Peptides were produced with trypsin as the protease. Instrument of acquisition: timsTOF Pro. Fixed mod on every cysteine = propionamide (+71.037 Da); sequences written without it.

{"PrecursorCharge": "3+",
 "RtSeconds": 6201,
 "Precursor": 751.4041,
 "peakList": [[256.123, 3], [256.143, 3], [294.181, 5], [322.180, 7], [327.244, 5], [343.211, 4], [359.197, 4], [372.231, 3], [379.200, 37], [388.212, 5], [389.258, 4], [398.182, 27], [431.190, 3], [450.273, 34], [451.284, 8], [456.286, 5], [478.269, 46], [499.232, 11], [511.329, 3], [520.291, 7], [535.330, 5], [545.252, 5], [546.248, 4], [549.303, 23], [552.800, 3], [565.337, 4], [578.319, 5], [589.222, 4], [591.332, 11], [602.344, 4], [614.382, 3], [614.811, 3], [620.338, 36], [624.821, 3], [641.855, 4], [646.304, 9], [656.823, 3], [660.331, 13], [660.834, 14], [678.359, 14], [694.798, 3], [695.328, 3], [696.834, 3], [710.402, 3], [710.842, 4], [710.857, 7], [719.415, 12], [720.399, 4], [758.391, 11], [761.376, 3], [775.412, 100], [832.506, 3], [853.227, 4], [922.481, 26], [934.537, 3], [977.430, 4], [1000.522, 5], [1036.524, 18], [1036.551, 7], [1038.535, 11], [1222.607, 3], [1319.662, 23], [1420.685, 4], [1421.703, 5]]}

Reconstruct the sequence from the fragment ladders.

For the precursor at m/z 751.4041 in charge state 3+, the neutral mass is 2251.190 Da.

Here is the y series, read from the C-terminus and starting from water plus a proton (19.018):
y? 389.258: +370.240 = an unread stretch
y? 520.291: +131.033 = M
y? 591.332: +71.041 = A
y? 678.359: +87.027 = S
y? 775.412: +97.053 = P
y? 922.481: +147.069 = F
y? 1036.524: +114.043 = N
y? 1222.607: +186.083 = W
y? 1319.662: +97.055 = P
Gap between the last y ion and the whole peptide (MH+): 932.54 = an unread stretch

Take a proton (1.007) as the start and read the b series from the N-terminus:
b? 322.180: +321.173 = an unread stretch
b? 379.200: +57.020 = G
b? 478.269: +99.069 = V
b? 549.303: +71.034 = A
b? 620.338: +71.035 = A
b? 719.415: +99.077 = V
b? 832.506: +113.091 = L/I

Between the cleavages of b 832.506 and y 1319.662, by the precursor mass: 101.04 = T

What the steps support is (321.173 Da)GVAAVLTPWNFPSAM(370.240 Da); they leave the rest open. Each L may be isoleucine.

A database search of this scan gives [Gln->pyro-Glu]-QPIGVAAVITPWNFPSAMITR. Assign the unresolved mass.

321.173 = [Gln->pyro-Glu]-QPI (calculated 321.169)
370.240 = ITR (calculated 370.233)
Total: 2251.182 Da calculated, 2251.190 Da from the precursor.

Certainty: 99%
Fragment matches: 294.181 a3; 322.180 b3; 372.231 y3-NH3; 379.200 b4; 388.212 y7^2; 389.258 y3; 398.182 internal PWN; 450.273 a5; 478.269 b5; 499.232 internal TPWN; 520.291 y4; 545.252 internal PWNF; 549.303 b6; 591.332 y5; 620.338 b7; 660.331 y11^2; 660.834 y11^2 13C; 678.359 y6; 710.857 y12^2; 719.415 b8; 758.391 y7-NH3; 775.412 y7; 832.506 b9; 922.481 y8; 1036.524 y9; 1222.607 y10; 1319.662 y11; 1420.685 y12